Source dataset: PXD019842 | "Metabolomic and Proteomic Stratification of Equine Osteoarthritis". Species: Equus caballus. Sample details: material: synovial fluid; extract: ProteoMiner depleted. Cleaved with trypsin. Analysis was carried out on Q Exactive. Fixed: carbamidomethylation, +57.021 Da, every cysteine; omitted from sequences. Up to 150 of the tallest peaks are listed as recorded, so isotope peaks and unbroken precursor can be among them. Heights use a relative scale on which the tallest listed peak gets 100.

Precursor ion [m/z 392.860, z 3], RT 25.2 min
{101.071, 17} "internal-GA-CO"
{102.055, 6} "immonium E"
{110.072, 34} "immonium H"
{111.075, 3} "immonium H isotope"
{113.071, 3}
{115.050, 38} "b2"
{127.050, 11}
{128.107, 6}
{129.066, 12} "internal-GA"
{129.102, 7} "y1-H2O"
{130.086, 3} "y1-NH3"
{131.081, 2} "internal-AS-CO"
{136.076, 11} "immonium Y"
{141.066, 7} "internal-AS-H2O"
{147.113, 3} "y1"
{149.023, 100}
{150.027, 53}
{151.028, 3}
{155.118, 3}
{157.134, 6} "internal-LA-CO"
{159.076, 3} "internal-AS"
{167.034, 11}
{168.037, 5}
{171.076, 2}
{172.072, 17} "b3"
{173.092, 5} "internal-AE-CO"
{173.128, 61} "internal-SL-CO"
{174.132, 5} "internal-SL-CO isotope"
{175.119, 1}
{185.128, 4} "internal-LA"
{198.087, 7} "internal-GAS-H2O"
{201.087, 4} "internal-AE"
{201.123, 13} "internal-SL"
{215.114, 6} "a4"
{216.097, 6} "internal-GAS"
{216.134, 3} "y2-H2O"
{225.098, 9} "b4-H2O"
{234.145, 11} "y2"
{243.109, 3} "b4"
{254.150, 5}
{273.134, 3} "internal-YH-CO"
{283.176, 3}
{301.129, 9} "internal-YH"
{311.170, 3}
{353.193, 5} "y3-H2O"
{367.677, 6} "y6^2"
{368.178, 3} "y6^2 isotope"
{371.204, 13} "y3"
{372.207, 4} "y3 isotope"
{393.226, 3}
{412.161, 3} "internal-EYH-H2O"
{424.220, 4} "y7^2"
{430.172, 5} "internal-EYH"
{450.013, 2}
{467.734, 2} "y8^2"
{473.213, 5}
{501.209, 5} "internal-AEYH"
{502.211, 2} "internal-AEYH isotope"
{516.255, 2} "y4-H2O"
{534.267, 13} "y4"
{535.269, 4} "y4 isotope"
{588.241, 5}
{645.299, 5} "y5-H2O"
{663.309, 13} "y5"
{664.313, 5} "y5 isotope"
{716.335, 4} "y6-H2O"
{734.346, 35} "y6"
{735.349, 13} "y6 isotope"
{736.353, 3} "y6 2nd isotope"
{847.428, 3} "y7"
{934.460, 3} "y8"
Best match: GGGASLAEYHSK - 99%
Mods: none | Calculated mass: 1175.5571 Da | Intensity explained: 68% | From protein: Apolipoprotein A-I (APOA1, A0A9L0RR06) | Location: 192-203 | Measured neutral mass: 1175.558 Da | Termini: one end was not made by the enzyme | Residues the ladder does not order: none